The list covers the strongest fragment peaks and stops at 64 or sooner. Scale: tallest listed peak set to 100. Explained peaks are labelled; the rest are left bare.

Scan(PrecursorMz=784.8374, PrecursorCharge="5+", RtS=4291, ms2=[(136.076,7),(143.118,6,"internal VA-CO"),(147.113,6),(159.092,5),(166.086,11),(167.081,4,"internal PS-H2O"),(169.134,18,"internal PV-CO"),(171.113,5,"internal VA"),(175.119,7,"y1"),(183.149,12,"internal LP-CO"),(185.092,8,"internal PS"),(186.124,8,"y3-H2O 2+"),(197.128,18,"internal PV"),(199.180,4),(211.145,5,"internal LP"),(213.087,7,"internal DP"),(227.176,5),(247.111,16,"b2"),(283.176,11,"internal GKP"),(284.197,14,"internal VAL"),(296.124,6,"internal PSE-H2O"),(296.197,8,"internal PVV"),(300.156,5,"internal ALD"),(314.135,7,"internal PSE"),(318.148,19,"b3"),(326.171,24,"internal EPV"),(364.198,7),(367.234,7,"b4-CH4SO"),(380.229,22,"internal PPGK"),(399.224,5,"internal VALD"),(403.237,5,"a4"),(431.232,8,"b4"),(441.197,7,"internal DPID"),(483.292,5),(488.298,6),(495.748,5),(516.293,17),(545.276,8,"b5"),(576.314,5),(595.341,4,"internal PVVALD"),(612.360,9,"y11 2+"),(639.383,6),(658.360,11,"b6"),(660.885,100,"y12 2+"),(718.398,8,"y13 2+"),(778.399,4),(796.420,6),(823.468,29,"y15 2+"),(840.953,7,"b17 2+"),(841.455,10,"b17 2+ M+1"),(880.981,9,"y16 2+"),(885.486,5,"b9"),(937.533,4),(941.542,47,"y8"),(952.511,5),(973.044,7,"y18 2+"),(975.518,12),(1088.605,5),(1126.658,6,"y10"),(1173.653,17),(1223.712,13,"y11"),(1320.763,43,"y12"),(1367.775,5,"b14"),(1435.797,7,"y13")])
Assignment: VM[Oxidation]AINLAGVGKPSLPSEPVVALDPIDPPGKPEVINITR 90%
Error: +0.3 ppm
Source protein: Titin (TTN, Q8WZ42)
Species: Homo sapiens
Precursor neutral mass: 3919.151 Da
Order taken from the database: V1-M2, A7-V9, G10-L14, P15-E17, P18-V20, A21-L22, P24-I25, G29-K30, P31-T37

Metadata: Sample source (organism): Homo sapiens. Sample details: clinical group: histologically normal; time: fetal; material: heart; extract: SDS-PAGE gel protein fractionation; method: gel fractionation, LTQ Orbitrap Velos; fraction: 03. Peptides were produced with trypsin as the protease. Note that fragmentation was by HCD.